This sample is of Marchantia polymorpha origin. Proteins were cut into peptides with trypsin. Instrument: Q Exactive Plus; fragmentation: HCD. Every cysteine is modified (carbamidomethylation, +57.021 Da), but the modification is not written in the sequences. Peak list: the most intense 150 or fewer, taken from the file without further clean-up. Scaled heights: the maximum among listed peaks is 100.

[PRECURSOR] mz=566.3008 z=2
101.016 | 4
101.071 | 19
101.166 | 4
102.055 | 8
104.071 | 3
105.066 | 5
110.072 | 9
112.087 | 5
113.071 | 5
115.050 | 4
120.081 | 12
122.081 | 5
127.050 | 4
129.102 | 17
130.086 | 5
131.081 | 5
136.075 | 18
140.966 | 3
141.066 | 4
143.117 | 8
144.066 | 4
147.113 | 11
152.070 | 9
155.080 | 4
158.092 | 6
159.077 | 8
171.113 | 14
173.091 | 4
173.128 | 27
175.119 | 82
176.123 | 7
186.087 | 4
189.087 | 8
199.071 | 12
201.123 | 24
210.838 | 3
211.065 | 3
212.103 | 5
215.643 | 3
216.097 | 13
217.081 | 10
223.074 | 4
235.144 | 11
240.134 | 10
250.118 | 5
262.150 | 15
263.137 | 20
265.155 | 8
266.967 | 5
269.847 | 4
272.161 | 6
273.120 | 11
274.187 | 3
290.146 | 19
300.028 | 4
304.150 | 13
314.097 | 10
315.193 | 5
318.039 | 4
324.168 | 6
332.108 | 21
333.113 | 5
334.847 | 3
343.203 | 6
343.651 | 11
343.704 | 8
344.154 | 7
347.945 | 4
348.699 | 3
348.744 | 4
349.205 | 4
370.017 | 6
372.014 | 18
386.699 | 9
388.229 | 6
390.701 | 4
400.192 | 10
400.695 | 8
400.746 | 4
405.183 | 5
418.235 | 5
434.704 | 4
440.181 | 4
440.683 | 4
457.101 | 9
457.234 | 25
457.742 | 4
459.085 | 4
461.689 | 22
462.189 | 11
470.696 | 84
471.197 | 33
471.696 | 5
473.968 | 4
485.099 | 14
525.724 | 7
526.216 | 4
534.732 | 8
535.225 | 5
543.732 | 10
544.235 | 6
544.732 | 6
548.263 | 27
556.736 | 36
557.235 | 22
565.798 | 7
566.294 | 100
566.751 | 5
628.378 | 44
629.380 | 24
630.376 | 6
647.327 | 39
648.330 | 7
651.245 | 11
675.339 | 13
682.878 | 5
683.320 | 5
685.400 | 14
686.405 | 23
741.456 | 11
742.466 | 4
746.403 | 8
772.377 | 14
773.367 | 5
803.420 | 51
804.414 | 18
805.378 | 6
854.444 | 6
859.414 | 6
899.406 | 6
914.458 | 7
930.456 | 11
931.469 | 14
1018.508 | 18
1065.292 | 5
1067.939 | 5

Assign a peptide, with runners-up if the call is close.
1) ISQGVVCNVR [0.99]

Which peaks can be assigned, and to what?
175.119: y1 | 274.187: y2 | 388.229: y3 | 548.263: y4 | 647.327: y5 | 324.168: y5++ | 746.403: y6 | 803.420: y7 | 931.469: y8 | 1018.508: y9 | 201.123: b2 | 158.092: y1-NH3 | 914.458: y8-NH3 | 173.128: a2 | 273.120: internal-SQG | 101.071: imm(Q) | 112.087: imm(R-NH3) | 176.123: y1 iso1 | 648.330: y5 iso1